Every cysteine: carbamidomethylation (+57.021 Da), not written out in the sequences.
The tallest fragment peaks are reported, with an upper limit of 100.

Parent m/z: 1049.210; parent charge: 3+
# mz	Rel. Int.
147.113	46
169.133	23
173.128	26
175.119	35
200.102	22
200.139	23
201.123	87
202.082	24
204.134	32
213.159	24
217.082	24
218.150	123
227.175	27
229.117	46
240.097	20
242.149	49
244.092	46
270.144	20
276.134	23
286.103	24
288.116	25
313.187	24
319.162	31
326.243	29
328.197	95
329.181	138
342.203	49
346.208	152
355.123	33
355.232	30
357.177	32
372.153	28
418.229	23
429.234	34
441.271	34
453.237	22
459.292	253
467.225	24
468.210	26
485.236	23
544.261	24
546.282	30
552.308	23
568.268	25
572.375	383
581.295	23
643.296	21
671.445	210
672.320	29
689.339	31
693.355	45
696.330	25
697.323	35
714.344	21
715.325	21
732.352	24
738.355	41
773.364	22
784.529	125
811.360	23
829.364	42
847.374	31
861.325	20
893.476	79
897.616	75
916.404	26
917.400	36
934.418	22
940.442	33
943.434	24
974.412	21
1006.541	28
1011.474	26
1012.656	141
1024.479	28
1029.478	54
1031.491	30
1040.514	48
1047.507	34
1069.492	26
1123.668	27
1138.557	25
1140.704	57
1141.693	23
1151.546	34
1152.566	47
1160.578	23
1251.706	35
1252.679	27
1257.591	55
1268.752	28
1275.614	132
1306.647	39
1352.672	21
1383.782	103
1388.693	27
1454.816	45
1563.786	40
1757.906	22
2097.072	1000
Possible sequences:
- LSNSTTGADSLLDISSEADQQDLLVLLQAK	very strong
Modifications: none; Formula: C133H225N35O52
Peaks accounted for: 147.113 [y1], 173.128 [a2], 200.102 [internal QA], 200.139 [y2-H2O], 201.123 [b2], 202.082 [internal SN], 213.159 [internal LV], 217.082 [internal SE], 218.150 [y2], 227.175 [internal LL], 229.117 [internal LD], 242.149 [internal LQ], 244.092 [internal DQ], 313.187 [internal LQA], 326.243 [internal LLV], 328.197 [y3-H2O], 329.181 [y3-NH3], 342.203 [internal LLD], 346.208 [y3], 355.232 [internal LLQ], 357.177 [internal QDL], 372.153 [internal DQQ], 429.234 [internal DSLL], 441.271 [internal DLLV], 459.292 [y4], 485.236 [b5-H2O], 572.375 [y5], 643.296 [b7-H2O], 671.445 [y6], 714.344 [b8-H2O], 715.325 [b8-NH3], 732.352 [b8], 784.529 [y7], 829.364 [b9-H2O], 847.374 [b9], 897.616 [y8], 916.404 [b10-H2O], 934.418 [b10], 1029.478 [b11-H2O], 1047.507 [b11], 1123.668 [y10-NH3], 1140.704 [y10], 1160.578 [b12], 1257.591 [b13-H2O], 1268.752 [y11], 1275.614 [b13], 1383.782 [y12], 1388.693 [b14], 1454.816 [y13], 1757.906 [y16]

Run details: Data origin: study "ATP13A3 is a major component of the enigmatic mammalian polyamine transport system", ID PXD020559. The sample was sourced from Cricetulus griseus. Sample details: strain: CHO cells; material: cells; extract: membrane fraction. Protein cleavage by trypsin. Which instrument? Q Exactive HF. The peak lists were processed by MaxQuant, which moves fragments of known charge to their 1+ m/z.